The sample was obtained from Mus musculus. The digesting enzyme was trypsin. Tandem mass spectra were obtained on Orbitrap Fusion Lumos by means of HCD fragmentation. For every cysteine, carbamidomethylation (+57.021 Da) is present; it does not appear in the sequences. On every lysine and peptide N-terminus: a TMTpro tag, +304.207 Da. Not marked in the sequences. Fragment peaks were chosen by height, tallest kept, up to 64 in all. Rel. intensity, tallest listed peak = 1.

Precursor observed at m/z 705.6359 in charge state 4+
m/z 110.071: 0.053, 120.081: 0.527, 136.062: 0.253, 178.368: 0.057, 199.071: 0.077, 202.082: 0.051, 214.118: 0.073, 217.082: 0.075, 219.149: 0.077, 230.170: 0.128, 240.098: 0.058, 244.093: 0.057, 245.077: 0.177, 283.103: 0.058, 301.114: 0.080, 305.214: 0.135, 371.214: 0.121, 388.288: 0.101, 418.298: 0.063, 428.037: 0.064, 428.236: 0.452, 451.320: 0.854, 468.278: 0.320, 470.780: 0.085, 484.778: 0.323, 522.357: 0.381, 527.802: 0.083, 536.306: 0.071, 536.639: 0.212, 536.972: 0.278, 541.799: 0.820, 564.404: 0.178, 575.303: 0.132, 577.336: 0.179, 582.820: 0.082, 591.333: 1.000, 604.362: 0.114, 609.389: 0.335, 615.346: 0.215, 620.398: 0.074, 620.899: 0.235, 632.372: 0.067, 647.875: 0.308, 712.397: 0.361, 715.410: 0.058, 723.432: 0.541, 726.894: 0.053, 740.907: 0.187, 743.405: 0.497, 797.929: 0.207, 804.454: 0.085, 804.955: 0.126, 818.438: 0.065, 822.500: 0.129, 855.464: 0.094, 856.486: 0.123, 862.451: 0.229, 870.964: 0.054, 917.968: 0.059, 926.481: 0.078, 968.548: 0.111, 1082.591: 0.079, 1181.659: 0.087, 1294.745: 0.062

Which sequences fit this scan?
LGEHNINVLEGNEQFIDAAK (99%)

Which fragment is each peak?
110.071 (imm. H) | 120.081 (imm. F) | 214.118 (internal NV) | 244.093 (internal NE) | 283.103 (internal EGN-H2O) | 301.114 (internal EGN) | 305.214 (whole tag) | 371.214 (b4^2+) | 418.298 (b1) | 428.236 (b5^2+) | 451.320 (y1) | 484.778 (b6^2+) | 522.357 (y2) | 541.799 (b7^2+) | 582.820 (b8-NH3^2+) | 591.333 (b8^2+) | 604.362 (b3) | 647.875 (b9^2+) | 712.397 (b10^2+) | 740.907 (b11^2+) | 797.929 (b12^2+) | 855.464 (b5) | 862.451 (b13^2+) | 917.968 (b14-NH3^2+) | 926.481 (b14^2+) | 968.548 (b6) | 1082.591 (b7) | 1181.659 (b8) | 1294.745 (b9)